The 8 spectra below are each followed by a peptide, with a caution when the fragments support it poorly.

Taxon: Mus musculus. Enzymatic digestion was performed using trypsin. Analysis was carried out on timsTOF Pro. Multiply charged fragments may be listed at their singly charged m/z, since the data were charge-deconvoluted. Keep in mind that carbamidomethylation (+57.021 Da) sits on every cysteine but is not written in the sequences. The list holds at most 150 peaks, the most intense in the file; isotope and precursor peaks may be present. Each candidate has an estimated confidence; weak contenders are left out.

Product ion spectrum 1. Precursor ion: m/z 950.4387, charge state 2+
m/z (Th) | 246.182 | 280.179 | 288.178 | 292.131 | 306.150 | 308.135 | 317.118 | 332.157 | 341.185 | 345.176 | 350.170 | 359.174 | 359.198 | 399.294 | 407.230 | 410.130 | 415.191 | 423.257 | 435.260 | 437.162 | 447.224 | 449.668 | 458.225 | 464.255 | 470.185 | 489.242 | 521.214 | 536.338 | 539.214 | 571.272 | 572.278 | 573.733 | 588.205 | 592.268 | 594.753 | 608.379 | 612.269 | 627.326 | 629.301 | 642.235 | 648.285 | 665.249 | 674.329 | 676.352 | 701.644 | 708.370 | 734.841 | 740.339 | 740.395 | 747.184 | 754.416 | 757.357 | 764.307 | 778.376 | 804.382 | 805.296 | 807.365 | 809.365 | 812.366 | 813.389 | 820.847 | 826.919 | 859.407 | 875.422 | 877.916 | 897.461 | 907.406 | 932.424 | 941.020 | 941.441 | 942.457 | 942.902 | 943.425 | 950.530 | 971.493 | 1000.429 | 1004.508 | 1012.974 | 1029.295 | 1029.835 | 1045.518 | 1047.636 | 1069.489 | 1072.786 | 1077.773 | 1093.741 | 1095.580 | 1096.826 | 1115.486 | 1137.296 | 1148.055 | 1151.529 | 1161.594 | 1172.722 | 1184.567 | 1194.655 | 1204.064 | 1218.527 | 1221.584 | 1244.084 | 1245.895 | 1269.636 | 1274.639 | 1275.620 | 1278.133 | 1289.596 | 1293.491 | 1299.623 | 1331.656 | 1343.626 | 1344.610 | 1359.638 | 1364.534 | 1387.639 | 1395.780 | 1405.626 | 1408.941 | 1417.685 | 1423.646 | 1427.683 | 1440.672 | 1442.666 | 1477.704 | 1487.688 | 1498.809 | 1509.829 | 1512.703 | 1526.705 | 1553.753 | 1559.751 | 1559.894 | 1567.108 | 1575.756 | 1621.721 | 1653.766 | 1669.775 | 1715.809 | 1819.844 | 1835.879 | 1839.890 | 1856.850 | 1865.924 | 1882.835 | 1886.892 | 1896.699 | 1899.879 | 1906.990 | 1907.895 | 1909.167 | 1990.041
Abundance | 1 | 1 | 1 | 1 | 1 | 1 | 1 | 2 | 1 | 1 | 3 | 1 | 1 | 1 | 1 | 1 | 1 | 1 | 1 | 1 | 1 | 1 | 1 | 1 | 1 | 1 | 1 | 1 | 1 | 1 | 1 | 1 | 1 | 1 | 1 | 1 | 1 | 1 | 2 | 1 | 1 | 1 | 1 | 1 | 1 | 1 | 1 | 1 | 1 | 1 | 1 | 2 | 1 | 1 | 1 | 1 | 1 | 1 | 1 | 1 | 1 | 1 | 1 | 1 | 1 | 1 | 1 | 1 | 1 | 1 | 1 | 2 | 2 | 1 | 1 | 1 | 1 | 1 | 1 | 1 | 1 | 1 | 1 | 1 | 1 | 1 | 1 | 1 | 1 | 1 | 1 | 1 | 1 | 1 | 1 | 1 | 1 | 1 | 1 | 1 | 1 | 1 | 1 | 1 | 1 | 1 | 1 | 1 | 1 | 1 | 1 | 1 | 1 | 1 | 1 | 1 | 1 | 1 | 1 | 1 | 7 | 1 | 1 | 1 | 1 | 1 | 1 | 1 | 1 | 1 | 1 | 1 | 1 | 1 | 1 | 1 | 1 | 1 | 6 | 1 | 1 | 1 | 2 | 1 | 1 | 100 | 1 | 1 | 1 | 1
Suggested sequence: TECNHYNNIM[Oxidation]ALYLK
Reliability: 0.60
Competing matches: none
Annotation: prec+ = 1899.879; y13+ = 1669.775; y3+ = 423.257; b10+ = 1293.491; b11+ = 1364.534; prec-H2O++ = 941.441; y4+ = 536.338; b13++ = 820.847; b6+ = 805.296; b9++ = 573.733; y10-CH4SO+ = 1194.655; y6+ = 754.416; b5+ = 642.235; y9+ = 1095.580

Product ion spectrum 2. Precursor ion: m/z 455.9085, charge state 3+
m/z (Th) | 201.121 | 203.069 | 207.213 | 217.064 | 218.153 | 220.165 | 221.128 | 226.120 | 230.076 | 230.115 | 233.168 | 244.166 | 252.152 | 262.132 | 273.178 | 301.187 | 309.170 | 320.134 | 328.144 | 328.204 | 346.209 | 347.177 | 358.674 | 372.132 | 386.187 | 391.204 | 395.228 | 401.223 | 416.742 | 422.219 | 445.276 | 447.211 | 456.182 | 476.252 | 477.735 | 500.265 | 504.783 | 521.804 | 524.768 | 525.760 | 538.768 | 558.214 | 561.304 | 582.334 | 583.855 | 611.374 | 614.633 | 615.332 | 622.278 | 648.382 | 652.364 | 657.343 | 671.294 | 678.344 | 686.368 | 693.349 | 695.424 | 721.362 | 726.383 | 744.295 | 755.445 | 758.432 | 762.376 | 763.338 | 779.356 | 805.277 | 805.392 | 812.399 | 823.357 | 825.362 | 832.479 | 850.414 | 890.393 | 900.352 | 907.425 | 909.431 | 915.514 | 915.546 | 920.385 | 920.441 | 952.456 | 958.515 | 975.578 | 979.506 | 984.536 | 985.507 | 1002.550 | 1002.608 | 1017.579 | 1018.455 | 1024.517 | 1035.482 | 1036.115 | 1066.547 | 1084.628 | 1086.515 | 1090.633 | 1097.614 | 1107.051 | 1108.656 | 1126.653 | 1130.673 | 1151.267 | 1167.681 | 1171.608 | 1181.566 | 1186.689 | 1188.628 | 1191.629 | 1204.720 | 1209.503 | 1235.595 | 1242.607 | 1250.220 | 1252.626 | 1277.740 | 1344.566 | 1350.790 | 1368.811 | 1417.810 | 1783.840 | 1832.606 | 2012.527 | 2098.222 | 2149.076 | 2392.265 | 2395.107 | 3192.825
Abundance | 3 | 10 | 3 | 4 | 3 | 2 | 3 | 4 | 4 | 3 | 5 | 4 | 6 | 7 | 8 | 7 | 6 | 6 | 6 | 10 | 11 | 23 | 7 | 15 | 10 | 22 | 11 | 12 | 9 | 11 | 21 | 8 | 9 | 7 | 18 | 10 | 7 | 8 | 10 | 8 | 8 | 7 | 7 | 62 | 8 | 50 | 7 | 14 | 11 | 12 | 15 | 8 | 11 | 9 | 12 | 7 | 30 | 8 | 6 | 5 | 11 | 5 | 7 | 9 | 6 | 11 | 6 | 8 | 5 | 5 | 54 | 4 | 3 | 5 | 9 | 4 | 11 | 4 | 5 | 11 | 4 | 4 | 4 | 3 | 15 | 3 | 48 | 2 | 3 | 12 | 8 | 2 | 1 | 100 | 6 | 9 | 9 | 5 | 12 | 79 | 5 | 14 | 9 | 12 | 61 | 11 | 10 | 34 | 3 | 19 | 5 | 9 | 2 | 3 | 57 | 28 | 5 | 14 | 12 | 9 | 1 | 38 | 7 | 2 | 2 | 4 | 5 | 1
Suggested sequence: LWSM[Oxidation]HLHVQAK
Reliability: 0.99
Competing matches: none
Annotation: y9+ = 1066.547; y5+ = 582.334; y10+ = 1252.626; y7+ = 832.479; y9-CH4SO+ = 1002.550; y10-CH4SO+ = 1188.628; y6+ = 695.424; y4+ = 445.276; int SM[Oxidation]H = 372.132; y3+ = 346.209; b5+ = 671.294; y8-CH4SO+ = 915.514; y9-H2O++ = 524.768; y7++ = 416.742; y10-NH3+ = 1235.595; int WSM[Oxidation]H = 558.214; y2+ = 218.153; y8+ = 979.506; y2-NH3+ = 201.121

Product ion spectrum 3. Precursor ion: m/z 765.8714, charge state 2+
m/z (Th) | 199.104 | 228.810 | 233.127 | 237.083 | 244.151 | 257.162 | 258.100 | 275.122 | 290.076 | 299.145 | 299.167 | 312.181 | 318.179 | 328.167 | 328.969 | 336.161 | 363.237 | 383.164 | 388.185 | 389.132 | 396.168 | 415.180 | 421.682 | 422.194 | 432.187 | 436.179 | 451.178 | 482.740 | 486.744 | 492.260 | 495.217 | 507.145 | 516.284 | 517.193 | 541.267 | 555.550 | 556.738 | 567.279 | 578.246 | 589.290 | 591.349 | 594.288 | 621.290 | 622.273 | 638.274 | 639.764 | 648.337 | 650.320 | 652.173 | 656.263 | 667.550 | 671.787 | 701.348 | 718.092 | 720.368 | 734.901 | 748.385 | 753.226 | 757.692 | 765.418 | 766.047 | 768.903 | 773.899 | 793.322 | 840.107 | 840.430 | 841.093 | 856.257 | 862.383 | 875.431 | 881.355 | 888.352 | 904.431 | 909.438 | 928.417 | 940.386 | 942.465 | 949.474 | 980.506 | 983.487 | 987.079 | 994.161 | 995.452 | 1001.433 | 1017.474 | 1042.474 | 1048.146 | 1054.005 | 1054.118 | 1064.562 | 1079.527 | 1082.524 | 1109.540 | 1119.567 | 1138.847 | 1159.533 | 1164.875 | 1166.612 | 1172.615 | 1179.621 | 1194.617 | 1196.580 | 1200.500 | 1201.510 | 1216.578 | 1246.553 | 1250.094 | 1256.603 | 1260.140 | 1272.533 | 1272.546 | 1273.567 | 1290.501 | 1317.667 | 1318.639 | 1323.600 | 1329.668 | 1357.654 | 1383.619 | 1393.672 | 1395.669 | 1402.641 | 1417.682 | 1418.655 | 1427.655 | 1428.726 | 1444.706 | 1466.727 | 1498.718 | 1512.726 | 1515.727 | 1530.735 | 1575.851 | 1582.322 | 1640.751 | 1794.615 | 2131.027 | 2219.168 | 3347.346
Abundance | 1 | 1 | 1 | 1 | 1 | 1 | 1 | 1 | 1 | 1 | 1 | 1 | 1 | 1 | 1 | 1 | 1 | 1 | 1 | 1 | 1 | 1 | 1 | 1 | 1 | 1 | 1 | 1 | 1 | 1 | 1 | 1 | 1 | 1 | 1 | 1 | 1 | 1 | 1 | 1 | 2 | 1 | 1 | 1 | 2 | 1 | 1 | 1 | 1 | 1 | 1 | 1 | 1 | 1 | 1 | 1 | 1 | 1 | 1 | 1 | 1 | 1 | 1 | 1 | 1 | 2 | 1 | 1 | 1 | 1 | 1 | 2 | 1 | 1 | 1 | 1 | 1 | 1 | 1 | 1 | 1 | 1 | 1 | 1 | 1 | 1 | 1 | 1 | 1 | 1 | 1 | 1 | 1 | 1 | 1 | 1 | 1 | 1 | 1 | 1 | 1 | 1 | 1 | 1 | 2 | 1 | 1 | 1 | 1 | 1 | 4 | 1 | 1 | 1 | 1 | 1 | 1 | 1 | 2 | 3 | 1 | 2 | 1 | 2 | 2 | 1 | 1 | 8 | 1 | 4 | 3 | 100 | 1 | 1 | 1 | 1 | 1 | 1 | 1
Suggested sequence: HHFM[Oxidation]SHFPYALK
Reliability: 0.90
Competing matches: none
Annotation: prec+ = 1530.735; y11+ = 1393.672; y5+ = 591.349; y11-CH4SO+ = 1329.668; b6+ = 793.322; y10+ = 1256.603; b7+ = 940.386; b2+ = 275.122; b5+ = 656.263; b3+ = 422.194; b9+ = 1200.500; y9+ = 1109.540

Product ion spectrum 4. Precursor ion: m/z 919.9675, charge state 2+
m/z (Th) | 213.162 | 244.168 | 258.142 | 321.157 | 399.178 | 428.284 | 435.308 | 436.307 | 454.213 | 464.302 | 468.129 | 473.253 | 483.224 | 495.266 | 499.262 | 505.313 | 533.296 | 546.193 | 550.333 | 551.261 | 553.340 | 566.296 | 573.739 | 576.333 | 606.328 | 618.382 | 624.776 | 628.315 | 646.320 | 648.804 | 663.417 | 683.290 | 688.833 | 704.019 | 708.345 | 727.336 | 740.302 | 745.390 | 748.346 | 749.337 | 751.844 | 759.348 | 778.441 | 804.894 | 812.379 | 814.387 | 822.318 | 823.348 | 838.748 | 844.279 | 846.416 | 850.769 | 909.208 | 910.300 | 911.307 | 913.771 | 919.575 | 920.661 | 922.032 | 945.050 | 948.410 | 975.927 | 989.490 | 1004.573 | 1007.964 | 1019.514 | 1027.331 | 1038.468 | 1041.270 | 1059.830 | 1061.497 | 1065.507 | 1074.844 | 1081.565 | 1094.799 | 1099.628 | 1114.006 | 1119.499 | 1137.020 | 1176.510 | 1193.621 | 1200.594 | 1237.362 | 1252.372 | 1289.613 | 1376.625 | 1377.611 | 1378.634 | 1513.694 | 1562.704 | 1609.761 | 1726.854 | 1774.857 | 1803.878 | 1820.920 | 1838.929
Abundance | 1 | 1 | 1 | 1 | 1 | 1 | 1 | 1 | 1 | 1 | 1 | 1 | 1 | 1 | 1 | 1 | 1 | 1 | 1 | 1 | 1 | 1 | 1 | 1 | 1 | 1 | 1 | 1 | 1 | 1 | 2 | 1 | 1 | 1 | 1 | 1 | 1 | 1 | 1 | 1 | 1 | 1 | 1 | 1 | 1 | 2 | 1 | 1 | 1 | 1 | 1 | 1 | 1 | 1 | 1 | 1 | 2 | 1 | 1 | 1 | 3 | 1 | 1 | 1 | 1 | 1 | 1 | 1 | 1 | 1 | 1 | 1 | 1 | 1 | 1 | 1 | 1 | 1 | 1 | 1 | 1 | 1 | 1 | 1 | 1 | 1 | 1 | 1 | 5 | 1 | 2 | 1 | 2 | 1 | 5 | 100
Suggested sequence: IVLHSLDLHANCYQR
Reliability: 0.90
Competing matches: none
Annotation: prec+ = 1838.929; y12+ = 1513.694; y7+ = 948.410; b6+ = 663.417; y13-NH3+ = 1609.761; b5+ = 550.333; y11+ = 1376.625; y8+ = 1061.497; y12-H2O++ = 748.346; b7+ = 778.441; y13-H2O++ = 804.894; y10+ = 1289.613; b10+ = 1099.628; y9+ = 1176.510; b2+ = 213.162

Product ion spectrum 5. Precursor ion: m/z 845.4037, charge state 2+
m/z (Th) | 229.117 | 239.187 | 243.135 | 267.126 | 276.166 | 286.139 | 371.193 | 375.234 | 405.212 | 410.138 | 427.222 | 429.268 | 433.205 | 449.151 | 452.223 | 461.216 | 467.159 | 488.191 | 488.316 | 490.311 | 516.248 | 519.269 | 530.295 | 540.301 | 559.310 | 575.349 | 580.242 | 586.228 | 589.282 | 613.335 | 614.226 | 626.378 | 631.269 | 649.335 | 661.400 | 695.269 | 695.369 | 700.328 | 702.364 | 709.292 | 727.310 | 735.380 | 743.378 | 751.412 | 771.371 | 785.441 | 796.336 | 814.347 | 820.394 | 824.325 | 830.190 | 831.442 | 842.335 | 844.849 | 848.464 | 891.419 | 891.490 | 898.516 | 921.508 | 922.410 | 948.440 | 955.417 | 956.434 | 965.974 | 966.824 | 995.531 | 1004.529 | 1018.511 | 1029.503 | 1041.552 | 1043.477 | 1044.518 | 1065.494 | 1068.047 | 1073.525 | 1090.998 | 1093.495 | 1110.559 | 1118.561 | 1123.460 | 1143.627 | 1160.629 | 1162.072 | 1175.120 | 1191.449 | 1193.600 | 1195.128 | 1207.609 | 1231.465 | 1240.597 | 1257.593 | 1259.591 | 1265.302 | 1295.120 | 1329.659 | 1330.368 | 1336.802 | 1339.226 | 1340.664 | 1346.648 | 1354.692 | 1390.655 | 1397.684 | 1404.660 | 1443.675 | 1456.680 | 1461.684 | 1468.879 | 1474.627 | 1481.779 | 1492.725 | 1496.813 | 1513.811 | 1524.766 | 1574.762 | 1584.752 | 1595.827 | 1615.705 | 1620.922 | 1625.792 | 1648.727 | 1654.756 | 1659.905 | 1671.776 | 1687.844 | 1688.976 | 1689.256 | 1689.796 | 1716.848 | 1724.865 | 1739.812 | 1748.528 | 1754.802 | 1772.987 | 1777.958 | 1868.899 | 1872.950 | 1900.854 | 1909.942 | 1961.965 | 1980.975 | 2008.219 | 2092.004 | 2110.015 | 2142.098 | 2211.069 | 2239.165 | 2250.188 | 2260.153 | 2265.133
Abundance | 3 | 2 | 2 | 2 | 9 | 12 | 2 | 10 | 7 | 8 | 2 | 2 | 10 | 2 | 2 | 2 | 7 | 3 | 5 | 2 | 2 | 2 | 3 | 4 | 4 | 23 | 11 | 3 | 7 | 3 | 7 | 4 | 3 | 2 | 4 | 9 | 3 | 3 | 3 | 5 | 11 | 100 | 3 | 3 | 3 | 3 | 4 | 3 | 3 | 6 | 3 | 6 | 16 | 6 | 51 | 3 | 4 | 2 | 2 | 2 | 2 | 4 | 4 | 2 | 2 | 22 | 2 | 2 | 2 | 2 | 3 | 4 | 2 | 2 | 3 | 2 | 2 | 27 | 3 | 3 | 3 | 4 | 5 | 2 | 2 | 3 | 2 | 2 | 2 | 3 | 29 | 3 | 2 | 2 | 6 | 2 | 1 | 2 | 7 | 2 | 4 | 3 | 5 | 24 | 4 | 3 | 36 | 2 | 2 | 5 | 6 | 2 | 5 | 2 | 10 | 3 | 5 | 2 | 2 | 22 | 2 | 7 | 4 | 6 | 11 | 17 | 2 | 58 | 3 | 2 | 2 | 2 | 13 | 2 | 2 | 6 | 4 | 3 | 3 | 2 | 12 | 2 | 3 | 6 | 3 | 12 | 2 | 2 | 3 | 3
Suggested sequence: DLGFM[Oxidation]DFICSLVTR
Reliability: 0.99
Competing matches: none
Annotation: y6+ = 735.380; prec+ = 1689.796; y7+ = 848.464; y12+ = 1461.684; y10+ = 1257.593; y9+ = 1110.559; y11+ = 1404.660; y5+ = 575.349; y8+ = 995.531; b7+ = 842.335; b3+ = 286.139; b5+ = 580.242; y3+ = 375.234; b4+ = 433.205; y13+ = 1574.762; y2+ = 276.166; b6+ = 695.269; int FM[Oxidation]D = 410.138; int GFM[Oxidation]D = 467.159; a4+ = 405.212; y11-CH4SO+ = 1340.664; b7-H2O+ = 824.325; y7-NH3+ = 831.442; y12-CH4SO+ = 1397.684; y4+ = 488.316; y12-H2O+ = 1443.675; b8+ = 955.417; y10-CH4SO+ = 1193.600; a7+ = 814.347; b6-CH4SO+ = 631.269; b2+ = 229.117; b8-CH4SO+ = 891.419

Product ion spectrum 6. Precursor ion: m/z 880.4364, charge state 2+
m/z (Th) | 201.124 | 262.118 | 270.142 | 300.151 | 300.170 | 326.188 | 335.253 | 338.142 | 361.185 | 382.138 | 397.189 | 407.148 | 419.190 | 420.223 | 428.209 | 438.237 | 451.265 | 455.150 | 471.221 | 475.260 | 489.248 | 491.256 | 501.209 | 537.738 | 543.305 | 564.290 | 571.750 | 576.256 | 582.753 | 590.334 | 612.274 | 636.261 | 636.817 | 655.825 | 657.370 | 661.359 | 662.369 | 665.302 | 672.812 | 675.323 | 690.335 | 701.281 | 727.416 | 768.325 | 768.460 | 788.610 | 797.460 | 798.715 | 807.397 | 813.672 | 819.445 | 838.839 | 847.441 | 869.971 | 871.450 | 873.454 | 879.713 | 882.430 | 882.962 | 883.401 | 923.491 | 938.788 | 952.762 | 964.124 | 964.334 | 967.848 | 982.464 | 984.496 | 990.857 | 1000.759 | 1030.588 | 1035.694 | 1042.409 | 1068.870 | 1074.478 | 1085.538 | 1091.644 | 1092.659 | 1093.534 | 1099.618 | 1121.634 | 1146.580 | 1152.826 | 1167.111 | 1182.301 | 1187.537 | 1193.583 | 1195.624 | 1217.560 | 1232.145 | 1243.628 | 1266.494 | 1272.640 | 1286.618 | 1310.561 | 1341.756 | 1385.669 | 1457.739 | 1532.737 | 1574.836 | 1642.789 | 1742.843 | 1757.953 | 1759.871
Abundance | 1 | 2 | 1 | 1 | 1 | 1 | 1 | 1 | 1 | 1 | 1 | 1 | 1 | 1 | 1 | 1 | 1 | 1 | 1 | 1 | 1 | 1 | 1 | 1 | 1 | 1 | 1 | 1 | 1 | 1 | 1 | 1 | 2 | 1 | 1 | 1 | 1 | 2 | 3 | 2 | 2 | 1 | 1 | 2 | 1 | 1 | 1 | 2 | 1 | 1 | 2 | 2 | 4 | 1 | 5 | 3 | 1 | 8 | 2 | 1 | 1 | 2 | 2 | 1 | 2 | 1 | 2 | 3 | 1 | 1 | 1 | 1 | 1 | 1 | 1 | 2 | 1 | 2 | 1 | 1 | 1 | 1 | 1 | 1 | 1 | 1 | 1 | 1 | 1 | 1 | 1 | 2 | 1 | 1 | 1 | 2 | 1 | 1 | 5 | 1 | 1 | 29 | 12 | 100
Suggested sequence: QVFNWTHWSVGTAAR
Reliability: 0.90
Competing matches: none
Annotation: y13+ = 1532.737; y8+ = 847.441; y9+ = 984.496; y10+ = 1085.538; b5+ = 675.323; y5+ = 475.260; y14-H2O++ = 807.397; y7+ = 661.359; b4+ = 489.248; y12+ = 1385.669

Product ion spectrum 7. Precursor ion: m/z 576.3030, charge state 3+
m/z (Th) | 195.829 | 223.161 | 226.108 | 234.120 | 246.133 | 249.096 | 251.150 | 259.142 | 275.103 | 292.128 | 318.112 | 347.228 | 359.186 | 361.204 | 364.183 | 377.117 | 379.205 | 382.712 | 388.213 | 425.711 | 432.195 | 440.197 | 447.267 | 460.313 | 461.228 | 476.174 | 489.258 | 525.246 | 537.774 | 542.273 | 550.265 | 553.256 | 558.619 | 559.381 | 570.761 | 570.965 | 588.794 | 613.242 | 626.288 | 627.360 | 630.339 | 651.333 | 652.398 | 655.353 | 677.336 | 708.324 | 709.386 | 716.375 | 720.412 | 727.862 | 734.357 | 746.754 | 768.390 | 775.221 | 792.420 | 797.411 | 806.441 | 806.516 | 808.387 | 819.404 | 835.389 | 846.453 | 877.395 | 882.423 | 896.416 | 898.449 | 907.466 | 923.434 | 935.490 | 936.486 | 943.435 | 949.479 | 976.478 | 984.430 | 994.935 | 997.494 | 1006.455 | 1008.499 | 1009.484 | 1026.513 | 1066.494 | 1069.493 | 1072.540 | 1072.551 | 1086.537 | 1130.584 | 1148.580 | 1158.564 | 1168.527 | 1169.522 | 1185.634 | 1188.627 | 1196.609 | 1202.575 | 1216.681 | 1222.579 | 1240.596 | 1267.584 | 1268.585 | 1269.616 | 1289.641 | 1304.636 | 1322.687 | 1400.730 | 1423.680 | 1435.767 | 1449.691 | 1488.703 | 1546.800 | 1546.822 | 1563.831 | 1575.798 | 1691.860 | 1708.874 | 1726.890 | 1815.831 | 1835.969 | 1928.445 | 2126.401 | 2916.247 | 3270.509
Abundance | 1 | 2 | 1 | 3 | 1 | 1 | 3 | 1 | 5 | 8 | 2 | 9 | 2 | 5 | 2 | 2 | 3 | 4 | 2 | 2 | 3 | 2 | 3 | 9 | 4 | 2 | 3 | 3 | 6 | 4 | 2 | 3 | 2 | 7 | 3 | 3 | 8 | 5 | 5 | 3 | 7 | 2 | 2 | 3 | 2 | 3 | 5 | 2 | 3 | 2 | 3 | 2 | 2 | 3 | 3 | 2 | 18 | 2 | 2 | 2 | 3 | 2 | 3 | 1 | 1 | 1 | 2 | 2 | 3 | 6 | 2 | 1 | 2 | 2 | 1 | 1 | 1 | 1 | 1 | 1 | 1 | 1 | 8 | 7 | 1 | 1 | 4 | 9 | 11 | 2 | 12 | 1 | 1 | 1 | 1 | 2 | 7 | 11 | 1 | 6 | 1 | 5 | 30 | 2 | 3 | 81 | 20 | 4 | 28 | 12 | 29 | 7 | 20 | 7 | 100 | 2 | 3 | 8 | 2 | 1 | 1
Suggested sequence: YQLHLHESCVLSLK
Reliability: 0.99
Competing matches: none
Annotation: prec+ = 1726.890; y12+ = 1435.767; y11+ = 1322.687; y13+ = 1563.831; y13-NH3+ = 1546.800; b12-H2O+ = 1449.691; y7+ = 806.441; y10+ = 1185.634; b9+ = 1168.527; b10+ = 1267.584; y4+ = 460.313; y3+ = 347.228; b2+ = 292.128; y9+ = 1072.551; y5+ = 559.381; b2-NH3+ = 275.103; y12-H2O++ = 709.386; b7++ = 461.228; b4+ = 542.273; b5+ = 655.353; b4-NH3+ = 525.246; y8+ = 935.490; int LH = 251.150; a5+ = 627.360; b12++ = 734.357; b6+ = 792.420; b9+ isotope = 1169.522; b10+ isotope = 1268.585; b8+ = 1008.499

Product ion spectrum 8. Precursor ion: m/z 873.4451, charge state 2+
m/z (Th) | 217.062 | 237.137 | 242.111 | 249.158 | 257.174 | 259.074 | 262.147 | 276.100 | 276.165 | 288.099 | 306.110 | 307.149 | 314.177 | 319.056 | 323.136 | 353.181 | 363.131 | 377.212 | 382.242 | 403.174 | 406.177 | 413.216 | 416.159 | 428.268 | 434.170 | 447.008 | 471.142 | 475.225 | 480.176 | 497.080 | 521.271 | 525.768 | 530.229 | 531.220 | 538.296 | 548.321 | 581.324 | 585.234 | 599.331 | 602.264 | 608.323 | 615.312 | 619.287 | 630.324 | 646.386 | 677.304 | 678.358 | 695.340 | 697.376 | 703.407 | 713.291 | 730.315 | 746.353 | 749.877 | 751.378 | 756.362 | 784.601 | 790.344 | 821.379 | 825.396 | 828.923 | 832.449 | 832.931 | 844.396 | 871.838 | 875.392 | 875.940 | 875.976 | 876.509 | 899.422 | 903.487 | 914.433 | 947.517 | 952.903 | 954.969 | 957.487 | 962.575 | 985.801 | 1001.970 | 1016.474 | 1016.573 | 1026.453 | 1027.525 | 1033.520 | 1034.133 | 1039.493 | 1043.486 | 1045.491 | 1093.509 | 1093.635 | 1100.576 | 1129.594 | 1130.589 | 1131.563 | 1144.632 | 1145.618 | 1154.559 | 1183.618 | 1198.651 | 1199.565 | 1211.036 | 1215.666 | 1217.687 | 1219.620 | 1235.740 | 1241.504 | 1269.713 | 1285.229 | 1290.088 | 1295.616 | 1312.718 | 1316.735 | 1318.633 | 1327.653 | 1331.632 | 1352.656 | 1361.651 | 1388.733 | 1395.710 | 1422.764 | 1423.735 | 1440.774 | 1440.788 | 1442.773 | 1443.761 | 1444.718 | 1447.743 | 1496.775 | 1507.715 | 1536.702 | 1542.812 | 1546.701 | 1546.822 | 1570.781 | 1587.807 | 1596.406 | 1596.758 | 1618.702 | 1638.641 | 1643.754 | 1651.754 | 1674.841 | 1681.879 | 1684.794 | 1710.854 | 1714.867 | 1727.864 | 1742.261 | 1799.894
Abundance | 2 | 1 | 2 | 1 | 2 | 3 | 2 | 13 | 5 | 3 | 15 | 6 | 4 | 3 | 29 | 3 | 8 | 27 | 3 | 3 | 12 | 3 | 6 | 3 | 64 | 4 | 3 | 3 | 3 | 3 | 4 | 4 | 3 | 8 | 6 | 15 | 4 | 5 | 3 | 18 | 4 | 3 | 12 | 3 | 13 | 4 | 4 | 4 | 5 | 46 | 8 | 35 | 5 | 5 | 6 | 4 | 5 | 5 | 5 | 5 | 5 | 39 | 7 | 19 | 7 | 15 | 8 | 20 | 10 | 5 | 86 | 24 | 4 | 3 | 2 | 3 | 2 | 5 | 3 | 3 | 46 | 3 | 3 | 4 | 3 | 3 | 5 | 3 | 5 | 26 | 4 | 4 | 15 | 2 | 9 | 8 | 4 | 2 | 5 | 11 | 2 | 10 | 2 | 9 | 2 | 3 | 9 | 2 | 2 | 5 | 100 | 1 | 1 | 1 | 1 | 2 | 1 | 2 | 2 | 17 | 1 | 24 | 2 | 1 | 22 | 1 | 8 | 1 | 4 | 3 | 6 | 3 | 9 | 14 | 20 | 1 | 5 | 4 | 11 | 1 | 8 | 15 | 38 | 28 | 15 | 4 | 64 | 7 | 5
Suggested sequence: ASM[Oxidation]QPAQIAEGVGITTR
Reliability: 0.99
Competing matches: none
Annotation: y13+ = 1312.718; y9+ = 903.487; b4+ = 434.170; y7+ = 703.407; y10+ = 1016.573; y8+ = 832.449; b7+ = 730.315; y3+ = 377.212; y14+ = 1440.774; b9+ = 914.433; y15+ = 1587.807; b6+ = 602.264; y14-H2O+ = 1422.764; y16+ = 1674.841; b3+ = 306.110; y15-NH3+ = 1570.781; int M[Oxidation]Q = 276.100; y6+ = 646.386; a4+ = 406.177; b12+ = 1199.565; y12+ = 1215.666; y11+ = 1144.632; b5+ = 531.220; int SM[Oxidation]Q = 363.131; b7-NH3+ = 713.291; b4-H2O+ = 416.159; b6-NH3+ = 585.234; b10+ = 1043.486; y16-H2O++ = 828.923; b8-H2O+ = 825.396; y2+ = 276.165; y12-NH3+ = 1198.651; y12-H2O++ = 599.331; b3-H2O+ = 288.099; b10-NH3+ = 1026.453; b14-NH3+ = 1352.656; b3-CH4SO+ = 242.111; y14-NH3+ = 1423.735